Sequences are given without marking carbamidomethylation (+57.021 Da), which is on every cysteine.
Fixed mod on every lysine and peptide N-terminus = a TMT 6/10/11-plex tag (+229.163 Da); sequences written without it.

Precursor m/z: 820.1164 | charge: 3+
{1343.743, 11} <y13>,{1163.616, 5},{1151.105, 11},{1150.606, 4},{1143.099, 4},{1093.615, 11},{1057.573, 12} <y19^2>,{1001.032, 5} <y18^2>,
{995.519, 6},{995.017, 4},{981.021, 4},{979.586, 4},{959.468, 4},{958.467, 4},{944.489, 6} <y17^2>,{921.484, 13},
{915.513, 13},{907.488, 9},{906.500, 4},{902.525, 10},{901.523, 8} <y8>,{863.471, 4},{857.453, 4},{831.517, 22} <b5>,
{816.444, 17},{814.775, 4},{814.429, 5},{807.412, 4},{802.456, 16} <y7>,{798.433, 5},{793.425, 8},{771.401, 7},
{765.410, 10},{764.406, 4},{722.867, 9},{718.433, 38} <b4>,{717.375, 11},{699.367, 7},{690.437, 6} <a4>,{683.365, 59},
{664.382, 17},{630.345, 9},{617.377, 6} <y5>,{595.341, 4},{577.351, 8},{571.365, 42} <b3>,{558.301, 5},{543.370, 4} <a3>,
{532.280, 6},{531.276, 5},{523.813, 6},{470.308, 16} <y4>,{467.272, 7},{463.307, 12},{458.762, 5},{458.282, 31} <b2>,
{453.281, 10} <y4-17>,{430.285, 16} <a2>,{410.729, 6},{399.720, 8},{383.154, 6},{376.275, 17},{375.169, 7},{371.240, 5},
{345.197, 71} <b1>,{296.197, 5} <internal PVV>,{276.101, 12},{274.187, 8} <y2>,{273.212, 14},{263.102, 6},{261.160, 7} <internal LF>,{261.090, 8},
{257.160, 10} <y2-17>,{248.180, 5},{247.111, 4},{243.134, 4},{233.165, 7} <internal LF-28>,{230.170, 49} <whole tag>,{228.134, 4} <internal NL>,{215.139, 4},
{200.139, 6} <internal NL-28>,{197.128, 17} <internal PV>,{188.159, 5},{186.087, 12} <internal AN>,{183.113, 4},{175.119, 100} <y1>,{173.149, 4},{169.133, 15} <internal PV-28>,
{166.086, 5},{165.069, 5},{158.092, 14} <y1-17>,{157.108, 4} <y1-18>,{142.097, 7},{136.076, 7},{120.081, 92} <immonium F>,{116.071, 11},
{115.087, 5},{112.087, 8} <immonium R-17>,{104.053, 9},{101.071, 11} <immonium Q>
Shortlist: {"DILFLFDGSANLVGQFPVVR with a sodium ion in place of a proton (+21.982 Da) (unlocalised)": "90%"}
From protein: Collagen alpha-3(VI) chain (COL6A3, P12111)
Position in protein: 837-856
Taxon: Homo sapiens
Neutral mass: 2457.327 Da

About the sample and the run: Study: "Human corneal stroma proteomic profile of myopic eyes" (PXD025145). The specimen is from Homo sapiens. The sample: run type: fraction series; material: corneal stroma tissue (surgical lenticule); clinical group: myopia; tmt channels: low myopia (3 pools) and high myopia (3 pools); fraction: fraction 14. Protease for the digest: trypsin. Fragmentation by HCD; spectra measured on Q Exactive.